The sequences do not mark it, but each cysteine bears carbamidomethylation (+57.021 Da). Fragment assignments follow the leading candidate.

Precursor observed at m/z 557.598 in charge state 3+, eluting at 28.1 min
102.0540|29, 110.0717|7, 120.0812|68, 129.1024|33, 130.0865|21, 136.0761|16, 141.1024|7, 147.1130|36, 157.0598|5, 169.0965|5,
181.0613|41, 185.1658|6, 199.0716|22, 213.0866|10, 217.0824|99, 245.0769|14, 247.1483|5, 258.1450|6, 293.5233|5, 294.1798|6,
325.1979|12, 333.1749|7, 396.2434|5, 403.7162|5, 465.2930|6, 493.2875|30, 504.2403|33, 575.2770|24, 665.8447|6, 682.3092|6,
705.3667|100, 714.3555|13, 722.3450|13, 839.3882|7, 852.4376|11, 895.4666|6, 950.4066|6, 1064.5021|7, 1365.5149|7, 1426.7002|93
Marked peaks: 147.1130 y1 | 333.1749 y3 | 504.2403 y5 | 575.2770 y6 | 722.3450 y7 | 1426.7002 y14 | 245.0769 b2 | 129.1024 y1-H2O | 130.0865 y1-NH3 | 258.1450 y2-H2O | 217.0824 a2 | 141.1024 PA-CO internal | 169.0965 PA internal | 213.0866 PD internal | 325.1979 PAR internal | 493.2875 PARPA internal | 102.0540 Imm-E | 120.0812 Imm-F
Candidates:
  DEPARPAPDFAGNGEK 0.90
Modified residues: none; Molecular formula: C71H107N21O26; Calculated monoisotopic mass: 1669.7696 Da; Source protein: Sec translocon accessory complex subunit YajC (yajC, S6A4V4); Position in protein: 98-113; Neutral mass: 1669.772 Da

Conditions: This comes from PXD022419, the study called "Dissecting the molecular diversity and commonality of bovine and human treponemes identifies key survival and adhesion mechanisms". Sample conditions: organism: Treponema pedis; material: cell pellet. Proteins were proteolysed with trypsin. Spectra from Q Exactive.